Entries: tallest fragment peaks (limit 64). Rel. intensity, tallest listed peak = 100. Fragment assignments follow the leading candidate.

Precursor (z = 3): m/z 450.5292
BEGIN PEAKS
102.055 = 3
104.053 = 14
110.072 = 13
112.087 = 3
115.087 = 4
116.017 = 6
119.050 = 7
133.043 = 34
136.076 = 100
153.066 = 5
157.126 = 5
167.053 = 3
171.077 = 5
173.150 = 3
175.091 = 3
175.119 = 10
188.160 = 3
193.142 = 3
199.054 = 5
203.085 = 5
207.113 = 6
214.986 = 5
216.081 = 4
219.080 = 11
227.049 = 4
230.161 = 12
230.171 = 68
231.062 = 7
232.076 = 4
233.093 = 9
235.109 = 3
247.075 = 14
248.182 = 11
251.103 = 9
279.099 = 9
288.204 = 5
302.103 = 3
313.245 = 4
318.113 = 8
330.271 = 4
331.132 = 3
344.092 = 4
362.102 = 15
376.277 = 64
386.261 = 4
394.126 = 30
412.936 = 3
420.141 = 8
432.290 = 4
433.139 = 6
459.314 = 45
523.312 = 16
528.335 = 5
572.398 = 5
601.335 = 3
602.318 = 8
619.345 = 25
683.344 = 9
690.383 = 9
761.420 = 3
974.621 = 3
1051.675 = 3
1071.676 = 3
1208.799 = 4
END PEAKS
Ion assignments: 104.053 (imm M), 133.043 (imm C(cam)), 136.076 (imm Y), 230.171 (cleaved tag), 251.103 (a2), 279.099 (b2), 318.113 (int DMA), 362.102 (int DDM), 376.277 (y1), 394.126 (b3), 433.139 (int DDMA), 459.314 (y2-CH4SO), 523.312 (y2), 619.345 (y3-CH4SO), 683.344 (y3), 690.383 (y4-CH4SO), 761.420 (y5-CH4SO)
Call: YDDMAAC(+57.02)M(+15.99)K(+229.16) - near certain
Molecular formula: C52[13C]4H89N12[15N]O19S3
Calculated mass: 1348.5664 Da
Mass error: -0.5 ppm
Backbone bonds with an ion: 5 of 8
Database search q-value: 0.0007
Protein: 14-3-3 protein zeta/delta (YWHAZ, P63104)
Neutral mass: 1348.566 Da
Order not fixed by the main ion series: Y1-D2, M4-A6

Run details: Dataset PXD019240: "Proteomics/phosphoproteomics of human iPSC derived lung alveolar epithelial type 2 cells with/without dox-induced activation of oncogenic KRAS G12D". Origin (species): Homo sapiens. Recorded for this sample: strain: iPSC line with NKX2-1 GFP and SFTPC tdTomato reporters; material: iPSC-derived alveolar epithelial type 2 cells; genotype: doxycycline-inducible KRAS G12D in AAVS1; extract: whole proteome; tmt mix: doxycycline vs vehicle. Protease for the digest: trypsin. The spectra were recorded on Q Exactive HF-X. The software merged each recognised isotope cluster into one peak at charge 1.